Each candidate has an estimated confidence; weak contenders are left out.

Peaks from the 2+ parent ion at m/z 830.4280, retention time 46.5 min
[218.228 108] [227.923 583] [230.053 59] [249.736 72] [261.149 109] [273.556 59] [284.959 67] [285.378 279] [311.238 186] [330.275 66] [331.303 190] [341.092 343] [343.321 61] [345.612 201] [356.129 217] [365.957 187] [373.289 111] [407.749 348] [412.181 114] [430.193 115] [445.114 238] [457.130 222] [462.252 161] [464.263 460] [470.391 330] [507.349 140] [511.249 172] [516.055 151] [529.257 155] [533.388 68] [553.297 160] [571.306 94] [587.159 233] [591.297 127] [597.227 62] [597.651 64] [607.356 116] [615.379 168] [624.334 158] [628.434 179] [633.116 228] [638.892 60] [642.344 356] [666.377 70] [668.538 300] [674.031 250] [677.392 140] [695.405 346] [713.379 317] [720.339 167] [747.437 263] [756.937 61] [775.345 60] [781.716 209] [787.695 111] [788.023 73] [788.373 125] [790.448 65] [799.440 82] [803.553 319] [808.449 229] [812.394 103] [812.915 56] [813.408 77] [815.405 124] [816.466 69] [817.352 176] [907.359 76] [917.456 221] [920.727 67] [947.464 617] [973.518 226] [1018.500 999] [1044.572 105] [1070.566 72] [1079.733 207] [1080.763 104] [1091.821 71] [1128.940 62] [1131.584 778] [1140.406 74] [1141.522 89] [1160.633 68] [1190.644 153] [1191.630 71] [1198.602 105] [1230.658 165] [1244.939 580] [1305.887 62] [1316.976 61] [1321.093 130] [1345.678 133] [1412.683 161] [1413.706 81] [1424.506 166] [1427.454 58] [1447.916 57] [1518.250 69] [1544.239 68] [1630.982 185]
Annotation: y4 at 462.252 | y5 at 591.297 | y6 at 720.339 | y8 at 947.464 | y9 at 1018.500 | y10 at 1131.584 | y11 at 1230.658 | y12 at 1345.678 | b5 at 430.193 | b6 at 529.257 | b7 at 642.344 | b8 at 713.379 | b14 at 1412.683 | y7-NH3 at 817.352 | b5-H2O at 412.181 | b6-H2O at 511.249 | b7-H2O at 624.334 | b9-H2O at 808.449
Hits: {"SGGLDVLALNEEDVTK": "firm, 99%"}
PTMs: none
Share of listed intensity explained: 29%
Backbone bonds with an ion: 9 of 15
Residues the ladder does not order: S1-L4, L9-N10, D13-V14, T15-K16

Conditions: Source organism: Bombyx mori. Proteogenomic reannotation of the silkworm genome using about 9.8 million mass spectra pooled from earlier proteomics analyses of many silkworm tissues (silk glands, gonads, head, brain, endocrine glands, hemolymph, fat body, embryo) of domestic silkworm and posterior silk gland of wild silkworm. Spectra were searched to find new genes, splice variants and corrected gene models. Protease used: trypsin. The data come from LTQ Orbitrap.